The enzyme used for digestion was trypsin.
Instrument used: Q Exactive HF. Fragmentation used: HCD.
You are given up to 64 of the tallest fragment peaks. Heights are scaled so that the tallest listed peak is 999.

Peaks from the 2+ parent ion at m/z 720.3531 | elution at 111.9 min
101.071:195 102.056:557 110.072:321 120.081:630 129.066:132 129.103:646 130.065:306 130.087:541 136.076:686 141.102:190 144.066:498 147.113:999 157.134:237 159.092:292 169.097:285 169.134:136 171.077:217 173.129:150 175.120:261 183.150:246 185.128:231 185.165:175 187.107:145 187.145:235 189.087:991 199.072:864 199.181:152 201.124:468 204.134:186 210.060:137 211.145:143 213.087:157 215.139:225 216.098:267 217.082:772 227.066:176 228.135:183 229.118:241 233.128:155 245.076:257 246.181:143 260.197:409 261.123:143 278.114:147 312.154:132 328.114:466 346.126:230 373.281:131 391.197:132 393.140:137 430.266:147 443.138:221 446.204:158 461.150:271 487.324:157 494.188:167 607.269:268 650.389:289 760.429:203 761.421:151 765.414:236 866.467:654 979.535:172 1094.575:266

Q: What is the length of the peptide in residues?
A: It has 12 residues.

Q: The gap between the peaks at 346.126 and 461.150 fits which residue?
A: For a gap of 115.024, the match is aspartate (D), with residue mass 115.027.

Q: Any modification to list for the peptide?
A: No modifications to list.

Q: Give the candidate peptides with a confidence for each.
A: DTEDLTDYNLIK (0.99)

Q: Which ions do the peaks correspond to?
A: 102.056 is Imm-E | 129.103 is y1-H2O | 130.087 is y1-NH3 | 136.076 is Imm-Y | 147.113 is y1 | 187.145 is LT-CO internal | 189.087 is a2 | 199.072 is b2-H2O | 201.124 is DL-CO internal | 215.139 is LT internal | 217.082 is b2 | 227.066 is ED-H2O internal | 228.135 is NL internal | 229.118 is DL internal | 245.076 is ED internal | 260.197 is y2 | 278.114 is YN internal | 328.114 is b3-H2O | 346.126 is b3 | 373.281 is y3 | 391.197 is YNL internal | 393.140 is DYN internal | 443.138 is b4-H2O | 461.150 is b4 | 487.324 is y4 | 494.188 is TDYN internal | 650.389 is y5 | 765.414 is y6 | 866.467 is y7 | 1094.575 is y9

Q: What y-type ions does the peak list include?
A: y1, y2, y3, y4, y5, y6, y7 and y9.

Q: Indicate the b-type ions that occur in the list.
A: b2, b3 and b4.

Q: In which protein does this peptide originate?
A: Cytochrome c oxidase assembly protein COX16 homolog, mitochondrial (cox-16, A0A1N7SYS3, Caenorhabditis elegans), residues 87 to 98.